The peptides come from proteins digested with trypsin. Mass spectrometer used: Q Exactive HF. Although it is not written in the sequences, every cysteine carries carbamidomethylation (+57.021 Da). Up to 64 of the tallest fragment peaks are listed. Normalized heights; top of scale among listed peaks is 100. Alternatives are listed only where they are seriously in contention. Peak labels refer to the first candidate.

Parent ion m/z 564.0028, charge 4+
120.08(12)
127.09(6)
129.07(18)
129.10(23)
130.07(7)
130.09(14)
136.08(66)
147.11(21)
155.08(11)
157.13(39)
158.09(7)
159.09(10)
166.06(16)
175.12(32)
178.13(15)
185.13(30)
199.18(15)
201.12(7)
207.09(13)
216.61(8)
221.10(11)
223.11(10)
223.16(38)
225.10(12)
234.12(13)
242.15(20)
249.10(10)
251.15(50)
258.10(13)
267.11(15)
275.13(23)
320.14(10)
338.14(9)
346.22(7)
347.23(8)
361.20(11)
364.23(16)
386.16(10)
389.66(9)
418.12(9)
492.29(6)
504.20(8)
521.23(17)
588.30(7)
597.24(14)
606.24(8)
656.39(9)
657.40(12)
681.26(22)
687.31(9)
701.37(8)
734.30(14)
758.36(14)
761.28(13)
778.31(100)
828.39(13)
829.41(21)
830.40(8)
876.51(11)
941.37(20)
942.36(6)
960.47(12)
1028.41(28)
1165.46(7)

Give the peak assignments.
175.12 = y1 +R, 361.20 = y2 +W, 521.23 = y3 +C, 681.26 = y4 +C, 778.31 = y5 +P, 389.66 = y5(2+), 941.37 = y6 +Y, 1028.41 = y7 +S, 1165.46 = y8 +H, 129.07 = b2 +GA, 242.15 = b3 +L, 492.29 = b5 +LH, 960.47 = b9, 158.09 = y1-17, 504.20 = y3-17, 761.28 = y5-17, 320.14 = internal HEA-18, 338.14 = internal HEA, 364.23 = internal LLH, 418.12 = internal PCC, 136.08 = immonium Y, 159.09 = immonium W

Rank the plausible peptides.
GALLHHEAMQHSYPCCWR - 0.99